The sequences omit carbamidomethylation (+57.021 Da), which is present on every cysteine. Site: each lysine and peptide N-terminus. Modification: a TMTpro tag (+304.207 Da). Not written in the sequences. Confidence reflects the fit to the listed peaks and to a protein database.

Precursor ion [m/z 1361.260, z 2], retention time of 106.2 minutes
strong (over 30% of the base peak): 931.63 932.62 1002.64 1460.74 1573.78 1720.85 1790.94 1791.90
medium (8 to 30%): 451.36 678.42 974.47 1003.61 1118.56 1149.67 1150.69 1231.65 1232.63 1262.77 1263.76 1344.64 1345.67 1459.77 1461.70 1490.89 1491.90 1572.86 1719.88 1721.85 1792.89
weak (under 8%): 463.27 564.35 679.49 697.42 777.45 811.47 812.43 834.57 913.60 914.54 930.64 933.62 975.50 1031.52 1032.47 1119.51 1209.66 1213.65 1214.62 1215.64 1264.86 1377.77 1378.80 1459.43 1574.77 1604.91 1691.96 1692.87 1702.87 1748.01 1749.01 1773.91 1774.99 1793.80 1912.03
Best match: ASFSNYGSILDIFAPGVNIK (prob. 0.99)
Elemental formula: C114[13C]14H199N25[15N]4O35
Monoisotopic mass: 2720.5034 Da
Matched intensity: 63%
Bonds covered: 17 of 19
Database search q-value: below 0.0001
Protein match: Alkaline serine exoprotease A (KY5_1576, A0A291Q560)
Measured neutral mass: 2720.505 Da
Order not shown by the fragments: A1-S2, F3-S4
Fragment ions: 931.63 = y6 | 932.62 = y6 M+1 | 1790.94 = b14 | 1002.64 = y7 | 1459.77 = b11 | 1149.67 = y8 | 1719.88 = b13 | 1572.86 = b12 | 1262.77 = y9 | 1003.61 = y7 M+1 | 1263.76 = y9 M+1 | 1231.65 = b9 | 1344.64 = b10 | 1232.63 = b9 M+1 | 678.42 = y3 | 451.36 = y1 | 1345.67 = b10 M+1 | 974.47 = b6 | 1490.89 = y11 | 1118.56 = b8 | 1214.62 = b9-NH3 | 975.50 = b6 M+1 | 1213.65 = b9-H2O | 1119.51 = b8 M+1 | 1378.80 = y10 M+1 | 1377.77 = y10 | 564.35 = y2 | 1774.99 = b14-NH3 M+1 | 1691.96 = a13 | 1773.91 = b14-NH3 | 811.47 = b5 | 1031.52 = b7 | 1748.01 = y14 | 914.54 = y6-NH3 | 834.57 = y5 | 812.43 = b5 M+1 | 1702.87 = b13-NH3 | 913.60 = y6-H2O | 1032.47 = b7 M+1 | 697.42 = b4 | 777.45 = y4 | 1215.64 = b9-NH3 M+1 | 463.27 = b2

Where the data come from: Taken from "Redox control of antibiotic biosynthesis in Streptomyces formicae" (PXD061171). Derived from Streptomyces formicae. Conditions of this sample: material: whole-cell biomass; medium: SFM agar; time: 5 days growth. Protease used: trypsin. Which instrument and fragmentation? Orbitrap Eclipse and CID. The fragment scans are low resolution (about ±0.5 m/z).